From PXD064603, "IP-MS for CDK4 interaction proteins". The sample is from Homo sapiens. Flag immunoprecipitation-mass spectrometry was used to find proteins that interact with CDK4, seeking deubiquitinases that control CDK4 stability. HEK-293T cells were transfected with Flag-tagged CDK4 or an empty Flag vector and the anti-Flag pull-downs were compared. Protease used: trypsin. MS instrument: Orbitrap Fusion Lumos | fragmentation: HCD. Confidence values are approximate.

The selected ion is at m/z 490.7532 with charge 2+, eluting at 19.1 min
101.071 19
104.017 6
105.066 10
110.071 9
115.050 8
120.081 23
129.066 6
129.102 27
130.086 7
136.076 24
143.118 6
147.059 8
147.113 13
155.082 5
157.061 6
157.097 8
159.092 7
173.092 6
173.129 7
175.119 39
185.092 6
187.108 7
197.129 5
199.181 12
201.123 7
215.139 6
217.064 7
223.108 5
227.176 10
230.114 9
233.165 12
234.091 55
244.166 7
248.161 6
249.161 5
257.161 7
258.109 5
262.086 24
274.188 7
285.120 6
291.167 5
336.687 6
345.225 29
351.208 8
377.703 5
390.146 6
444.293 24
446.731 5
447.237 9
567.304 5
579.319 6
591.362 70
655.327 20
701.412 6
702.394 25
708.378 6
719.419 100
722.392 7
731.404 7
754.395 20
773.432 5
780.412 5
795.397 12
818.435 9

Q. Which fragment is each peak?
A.
- immonium Q, 101.071
- immonium F, 120.081
- y1, 175.119
- a2, 234.091
- y2-NH3, 257.161
- b2, 262.086
- y2, 274.188
- y3, 345.225
- b3, 390.146
- y4, 444.293
- y7^2+, 447.237
- y5, 591.362
- y6-NH3, 702.394
- y6, 719.419

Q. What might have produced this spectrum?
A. SC(+71.04)QFVAVR
Confidence: fairly confident

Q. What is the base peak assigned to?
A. The peak at m/z 719.419 belongs to y6, i.e. the last 6 residues (QFVAVR), charge 1+.

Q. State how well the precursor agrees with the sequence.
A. Referenced to the computed m/z of 490.7527, the error is +0.9 ppm.

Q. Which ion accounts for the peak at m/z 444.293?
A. It is y4 at m/z 444.293: the last 4 residues (VAVR), charge 1+.